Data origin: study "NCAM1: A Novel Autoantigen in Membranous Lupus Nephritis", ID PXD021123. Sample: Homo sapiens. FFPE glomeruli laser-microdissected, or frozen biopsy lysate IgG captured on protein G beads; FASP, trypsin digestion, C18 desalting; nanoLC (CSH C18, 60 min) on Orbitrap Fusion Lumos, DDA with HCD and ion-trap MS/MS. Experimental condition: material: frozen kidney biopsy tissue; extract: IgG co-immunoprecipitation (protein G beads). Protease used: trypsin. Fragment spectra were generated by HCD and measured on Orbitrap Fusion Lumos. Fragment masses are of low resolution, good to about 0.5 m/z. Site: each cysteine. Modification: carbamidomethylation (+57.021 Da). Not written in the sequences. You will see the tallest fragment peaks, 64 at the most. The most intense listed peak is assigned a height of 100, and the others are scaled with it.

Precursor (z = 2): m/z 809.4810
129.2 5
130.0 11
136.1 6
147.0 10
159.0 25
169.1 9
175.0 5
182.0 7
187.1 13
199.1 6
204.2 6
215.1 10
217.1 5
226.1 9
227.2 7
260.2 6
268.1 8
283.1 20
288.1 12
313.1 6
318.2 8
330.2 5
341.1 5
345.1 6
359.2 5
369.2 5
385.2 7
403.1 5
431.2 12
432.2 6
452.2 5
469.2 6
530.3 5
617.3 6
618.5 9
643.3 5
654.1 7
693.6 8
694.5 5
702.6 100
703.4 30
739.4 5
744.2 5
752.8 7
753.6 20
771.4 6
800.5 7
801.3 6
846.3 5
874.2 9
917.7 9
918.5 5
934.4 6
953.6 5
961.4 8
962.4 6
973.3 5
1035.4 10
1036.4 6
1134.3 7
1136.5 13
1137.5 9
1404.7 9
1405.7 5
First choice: LTPAVTTYKLVINGK
Probability: 0.99
Formula: C75H128N18O21 | Intensity explained: 39% | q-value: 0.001 | From protein: Immunoglobulin G-binding protein G (spg, P06654) | Location: 292-306 | Taxon: Streptococcus sp. | Neutral mass: 1616.947 Da
Labelled peaks:
129.2 5 ?
130.0 11 y1-NH3
136.1 6 imm(Y)
147.0 10 y1
159.0 25 ?
169.1 9 ?
175.0 5 ?
182.0 7 ?
187.1 13 a2 or y2-NH3
199.1 6 ?
204.2 6 y2
215.1 10 b2
217.1 5 ?
226.1 9 ?
227.2 7 ?
260.2 6 ?
268.1 8 ?
283.1 20 ?
288.1 12 ?
313.1 6 ?
318.2 8 y3
330.2 5 ?
341.1 5 ?
345.1 6 ?
359.2 5 ?
369.2 5 ?
385.2 7 ?
403.1 5 ?
431.2 12 y4
432.2 6 ?
452.2 5 ?
469.2 6 ?
530.3 5 y5
617.3 6 ?
618.5 9 y11^2
643.3 5 y6
654.1 7 ?
693.6 8 ?
694.5 5 ?
702.6 100 y13^2
703.4 30 ?
739.4 5 ?
744.2 5 ?
752.8 7 ?
753.6 20 ?
771.4 6 y7
800.5 7 precursor-H2O^2
801.3 6 ?
846.3 5 ?
874.2 9 ?
917.7 9 ?
918.5 5 ?
934.4 6 y8
953.6 5 ?
961.4 8 ?
962.4 6 ?
973.3 5 ?
1035.4 10 ?
1036.4 6 ?
1134.3 7 ?
1136.5 13 y10
1137.5 9 y10 13C
1404.7 9 ?
1405.7 5 ?